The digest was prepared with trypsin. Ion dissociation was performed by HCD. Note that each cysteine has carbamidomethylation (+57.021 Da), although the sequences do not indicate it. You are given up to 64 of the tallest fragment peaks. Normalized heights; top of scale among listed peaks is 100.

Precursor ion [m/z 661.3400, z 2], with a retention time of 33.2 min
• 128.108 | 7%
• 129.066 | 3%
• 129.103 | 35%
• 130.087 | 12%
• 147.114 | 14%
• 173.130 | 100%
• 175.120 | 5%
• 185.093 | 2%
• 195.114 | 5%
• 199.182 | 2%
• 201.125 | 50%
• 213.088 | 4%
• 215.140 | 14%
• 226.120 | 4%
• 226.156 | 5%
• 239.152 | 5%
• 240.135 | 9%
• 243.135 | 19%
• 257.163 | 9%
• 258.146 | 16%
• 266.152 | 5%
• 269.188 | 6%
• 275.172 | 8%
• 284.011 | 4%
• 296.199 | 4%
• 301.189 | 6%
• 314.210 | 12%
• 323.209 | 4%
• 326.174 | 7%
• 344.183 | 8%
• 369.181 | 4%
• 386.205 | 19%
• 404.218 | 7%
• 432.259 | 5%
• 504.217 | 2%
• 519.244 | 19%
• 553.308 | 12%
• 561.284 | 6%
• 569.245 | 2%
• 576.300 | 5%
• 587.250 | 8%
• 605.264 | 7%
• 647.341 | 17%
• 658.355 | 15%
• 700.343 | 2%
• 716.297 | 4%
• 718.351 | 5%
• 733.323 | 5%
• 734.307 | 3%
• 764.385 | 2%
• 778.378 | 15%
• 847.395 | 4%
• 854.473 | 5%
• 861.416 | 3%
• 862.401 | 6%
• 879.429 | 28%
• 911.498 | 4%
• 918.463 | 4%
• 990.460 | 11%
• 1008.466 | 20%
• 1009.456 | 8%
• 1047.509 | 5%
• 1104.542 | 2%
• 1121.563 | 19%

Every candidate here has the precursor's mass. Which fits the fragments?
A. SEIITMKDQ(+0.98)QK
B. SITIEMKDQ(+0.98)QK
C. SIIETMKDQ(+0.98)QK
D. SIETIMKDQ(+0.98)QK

C, sequence SIIETMKDQ(+0.98)QK. Matched b and y fragment ions: 10 for A, 11 for B, 14 for C and 11 for D.

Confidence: confident
Fragment ions: y1-H2O at 129.10 | y1-NH3 at 130.09 | y1 at 147.11 | a2 at 173.13 | b2 at 201.13 | int IE-CO at 215.14 | int IE at 243.14 | y2-H2O at 257.16 | y2-NH3 at 258.15 | y2 at 275.17 | b3-H2O at 296.20 | b3 at 314.21 | int IET-H2O at 326.17 | int IET at 344.18 | y3-H2O at 386.21 | y3 at 404.22 | int MKDQ(+0.98) at 504.22 | y4 at 519.24 | y9^2 at 561.28 | y5 at 647.34 | y6 at 778.38 | y7-H2O at 861.42 | y7-NH3 at 862.40 | y7 at 879.43 | b8 at 918.46 | y8-H2O at 990.46 | y8 at 1008.47 | b9 at 1047.51 | y9-NH3 at 1104.54 | y9 at 1121.56